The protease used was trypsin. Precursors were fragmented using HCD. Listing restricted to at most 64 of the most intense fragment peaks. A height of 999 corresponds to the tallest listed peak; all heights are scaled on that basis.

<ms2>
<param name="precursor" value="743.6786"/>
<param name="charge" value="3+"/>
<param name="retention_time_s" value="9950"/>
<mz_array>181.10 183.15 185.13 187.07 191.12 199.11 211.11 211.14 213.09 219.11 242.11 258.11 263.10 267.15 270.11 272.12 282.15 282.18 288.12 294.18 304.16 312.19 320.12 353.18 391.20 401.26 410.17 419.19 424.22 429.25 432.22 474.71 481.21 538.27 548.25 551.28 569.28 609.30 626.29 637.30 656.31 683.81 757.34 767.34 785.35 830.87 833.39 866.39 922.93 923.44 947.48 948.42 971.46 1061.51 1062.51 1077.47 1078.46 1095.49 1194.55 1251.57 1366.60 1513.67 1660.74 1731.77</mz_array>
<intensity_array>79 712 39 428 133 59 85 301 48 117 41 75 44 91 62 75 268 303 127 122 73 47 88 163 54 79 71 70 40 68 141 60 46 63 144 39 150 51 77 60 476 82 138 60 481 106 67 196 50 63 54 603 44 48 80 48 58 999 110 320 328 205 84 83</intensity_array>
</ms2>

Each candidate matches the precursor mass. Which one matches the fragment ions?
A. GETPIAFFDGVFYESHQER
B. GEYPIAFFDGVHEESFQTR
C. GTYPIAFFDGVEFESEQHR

The peptide is GETPIAFFDGVFYESHQER (A). Matched b and y ions per candidate: 24 for A, 2 for B and 5 for C.

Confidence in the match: very strong
Peak annotations:
y2	304.16
y3	432.22
y4	569.28
y5	656.31
y6	785.35
y7	948.42
y7++	474.71
y8	1095.49
y8++	548.25
y9	1194.55
y10	1251.57
y10++	626.29
y11	1366.60
y11++	683.81
y12	1513.67
y12++	757.34
y13++	830.87
y14	1731.77
y14++	866.39
y15++	922.93
y16++	971.46
b2	187.07
b3	288.12
b15	1660.74
y6-H2O	767.34
y8-H2O	1077.47
y8-NH3	1078.46
b3-H2O	270.11
b6-H2O	551.28
int TP-H2O	181.10
int PI-CO	183.15
int IA	185.13
int AF-CO	191.12
int TP	199.11
int PI	211.14
int AF	219.11
int QE	258.11
int FD	263.10
int DGV	272.12
int PIA	282.18
int TPI-H2O	294.18
int TPI	312.19
int FDG	320.12
int FFD	410.17
int FDGV	419.19
int PIAF	429.25
int AFFD	481.21
y15++ iso1	923.44